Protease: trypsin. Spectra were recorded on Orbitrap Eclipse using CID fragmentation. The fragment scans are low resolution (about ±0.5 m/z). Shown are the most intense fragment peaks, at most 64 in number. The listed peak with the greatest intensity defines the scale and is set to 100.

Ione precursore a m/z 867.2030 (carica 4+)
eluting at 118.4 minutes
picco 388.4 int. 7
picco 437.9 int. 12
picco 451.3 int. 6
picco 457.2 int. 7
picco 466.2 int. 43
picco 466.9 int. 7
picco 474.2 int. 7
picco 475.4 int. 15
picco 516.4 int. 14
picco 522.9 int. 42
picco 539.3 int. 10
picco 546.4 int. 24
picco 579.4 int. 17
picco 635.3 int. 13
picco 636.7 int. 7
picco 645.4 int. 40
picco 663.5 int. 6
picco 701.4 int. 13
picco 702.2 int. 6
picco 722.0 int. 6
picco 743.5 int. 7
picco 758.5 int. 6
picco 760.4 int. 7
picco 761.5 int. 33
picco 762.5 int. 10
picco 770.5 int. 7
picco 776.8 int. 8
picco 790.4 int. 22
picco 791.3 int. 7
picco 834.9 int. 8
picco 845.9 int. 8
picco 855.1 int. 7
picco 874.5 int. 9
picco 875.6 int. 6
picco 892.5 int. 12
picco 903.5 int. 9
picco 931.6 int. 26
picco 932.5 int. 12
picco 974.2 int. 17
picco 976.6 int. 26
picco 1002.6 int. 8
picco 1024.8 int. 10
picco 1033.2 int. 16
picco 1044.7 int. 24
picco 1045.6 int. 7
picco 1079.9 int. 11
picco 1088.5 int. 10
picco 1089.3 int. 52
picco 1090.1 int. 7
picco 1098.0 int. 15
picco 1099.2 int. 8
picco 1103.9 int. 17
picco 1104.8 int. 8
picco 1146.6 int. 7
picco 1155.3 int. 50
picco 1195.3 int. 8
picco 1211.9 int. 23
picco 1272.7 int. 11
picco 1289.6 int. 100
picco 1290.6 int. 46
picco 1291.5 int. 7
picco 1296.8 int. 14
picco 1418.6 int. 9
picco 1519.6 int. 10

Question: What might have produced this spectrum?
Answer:
1) [TMTpro]-AVASQLGLLDEIK[TMTpro]TEPDNAQEYC[Carbamidomethyl]HR (prob. 0.99)

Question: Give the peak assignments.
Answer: 635.3: y(4) | 892.5: y(6) | 539.3: y(8)++ | 1289.6: y(10) | 645.4: y(10)++ | 1418.6: y(11) | 1519.6: y(12) | 760.4: y(12)++ | 976.6: y(13)++ | 1033.2: y(14)++ | 1155.3: y(16)++ | 770.5: y(16)+++ | 1211.9: y(17)++ | 845.9: y(18)+++ | 1296.8: y(19)++ | 475.4: b(2) | 546.4: b(3) | 761.5: b(5) | 874.5: b(6) | 931.6: b(7) | 466.2: b(7)++ | 1044.7: b(8) | 522.9: b(8)++ | 579.4: b(9)++ | 1272.7: b(10) | 974.2: b(13)++ | 1024.8: b(14)++ | 1089.3: b(15)++ | 1195.3: b(17)++ | 743.5: b(5)-H2O | 437.9: b(6)++ or y(6)-H2O++ | 1098.0: y(15)++ or b(24)+++ | 762.5: b(5) 13C | 875.6: b(6) 13C | 932.5: b(7) 13C | 1045.6: b(8) 13C | 1290.6: y(10) 13C

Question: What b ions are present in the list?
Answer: b2, b3, b5, b6, b7, b8, b9, b10, b13, b14, b15 and b17.

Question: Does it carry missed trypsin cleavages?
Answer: Missed cleavage count: 1; located after K13.

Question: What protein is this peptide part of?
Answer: Zinc finger MYM-type protein 1 (ZMYM1, Q5SVZ6), residues 13 to 37.